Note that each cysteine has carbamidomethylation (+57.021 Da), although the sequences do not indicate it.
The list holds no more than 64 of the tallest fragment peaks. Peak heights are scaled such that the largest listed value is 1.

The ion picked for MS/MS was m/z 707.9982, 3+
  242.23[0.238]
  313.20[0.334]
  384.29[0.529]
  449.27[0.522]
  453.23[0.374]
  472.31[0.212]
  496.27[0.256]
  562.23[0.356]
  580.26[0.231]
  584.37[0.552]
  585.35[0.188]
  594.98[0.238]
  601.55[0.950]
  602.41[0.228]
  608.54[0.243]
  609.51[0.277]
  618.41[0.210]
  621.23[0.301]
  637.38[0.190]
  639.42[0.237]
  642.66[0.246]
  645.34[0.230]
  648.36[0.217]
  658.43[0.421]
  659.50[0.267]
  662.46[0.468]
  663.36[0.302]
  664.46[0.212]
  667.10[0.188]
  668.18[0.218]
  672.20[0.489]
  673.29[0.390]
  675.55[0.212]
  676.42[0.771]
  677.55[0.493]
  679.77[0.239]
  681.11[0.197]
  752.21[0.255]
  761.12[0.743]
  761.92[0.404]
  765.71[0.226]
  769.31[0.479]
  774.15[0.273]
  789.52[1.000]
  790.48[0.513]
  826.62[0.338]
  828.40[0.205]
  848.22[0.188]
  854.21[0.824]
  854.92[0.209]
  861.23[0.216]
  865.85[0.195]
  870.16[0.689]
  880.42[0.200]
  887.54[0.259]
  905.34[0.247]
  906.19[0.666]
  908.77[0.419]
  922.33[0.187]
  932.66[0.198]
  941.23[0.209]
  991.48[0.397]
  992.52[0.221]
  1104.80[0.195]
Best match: [Delta:H(2)C(2)]-SGAAASMPGMMDTVLNLGMNK
Certainty: good, 85%
Not ruled out: none
Modified residues: an acetaldehyde adduct on the N-terminus; Matched intensity: 37%; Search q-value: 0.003; Protein: pyruvate, phosphate dikinase (TCDM_00696, V5BBD4); Protein positions: 98-118; Observed mass: 2120.973 Da
Annotated peaks: {"789.52": "y7", "676.42": "y6", "761.12": "y14(2+)", "870.16": "y16(2+)", "384.29": "b5", "449.27": "y4", "790.48": "y7 13C", "658.43": "y6-H2O or b14-H2O(2+)", "453.23": "b6-H2O", "562.23": "y5", "826.62": "y15(2+)", "313.20": "b4", "887.54": "b10", "905.34": "y17(2+)", "242.23": "b3", "618.41": "y11(2+)", "941.23": "y18(2+)", "828.40": "b17-H2O(2+)", "865.85": "b18(2+)"}

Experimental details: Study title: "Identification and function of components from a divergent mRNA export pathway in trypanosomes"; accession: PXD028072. This sample is of Trypanosoma cruzi Dm28c origin. Experimental condition: strain: Dm28c; treatment: pull-down bait TcSub2. Digestion was done with trypsin. Instrument | LTQ Orbitrap XL ETD. Fragment masses are of low resolution, good to about 0.5 m/z.